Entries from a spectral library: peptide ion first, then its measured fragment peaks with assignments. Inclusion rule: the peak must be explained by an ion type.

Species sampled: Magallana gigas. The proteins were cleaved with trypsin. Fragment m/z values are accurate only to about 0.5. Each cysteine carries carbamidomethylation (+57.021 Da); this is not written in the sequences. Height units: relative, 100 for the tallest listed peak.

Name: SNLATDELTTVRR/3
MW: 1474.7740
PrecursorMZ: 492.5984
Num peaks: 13
202.0 18 b2
315.3 10 b3
369.3 10 b4-NH3
370.3 2 b4-NH3 M+1
386.3 3 b4
425.8 5 y11+++
438.0 2 y7++
545.9 75 y9++
572.4 5 y10-H2O++
581.5 100 y10++
629.0 5 y11-H2O++
638.0 88 y11++
695.1 3 y12++
Confidence: confident

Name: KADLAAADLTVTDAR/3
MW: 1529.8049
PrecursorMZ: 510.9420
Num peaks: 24
246.2 21 y2
331.9 18 y6++
361.3 22 y3
379.1 10 b8++ or y7-H2O++
435.4 27 b9++
462.2 95 y4
463.3 15 y4 M+1
476.9 26 b10-H2O++
485.8 78 b10++
499.2 43 b5
526.4 100 b11-H2O++
535.5 32 b11++
561.2 51 y5
562.4 12 y5 M+1
570.3 8 b6
585.9 47 b12++
634.5 39 b13-H2O++
643.6 10 b13++
662.4 25 y6
663.4 7 y6 M+1
756.3 17 b8
869.5 11 b9
952.5 7 b10-H2O
970.5 8 b10
Confidence: confident

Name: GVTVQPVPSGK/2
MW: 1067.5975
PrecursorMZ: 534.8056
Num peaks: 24
240.2 8 b3-H2O
258.2 10 b3
329.2 8 a4
339.3 32 b4-H2O
357.3 22 b4
388.3 43 y4
406.4 9 y8++
456.9 46 y9++
467.3 15 b5-H2O
485.3 48 b5
486.4 9 b5 M+1
506.5 8 y10++
525.6 74 precursor-H2O++
584.3 100 y6
585.3 28 y6 M+1
663.4 19 b7-H2O
681.4 37 b7
682.5 18 b7 M+1
695.4 25 y7-NH3
712.4 48 y7
713.4 14 y7 M+1
778.4 7 b8
811.5 14 y8
912.6 7 y9
Confidence: confident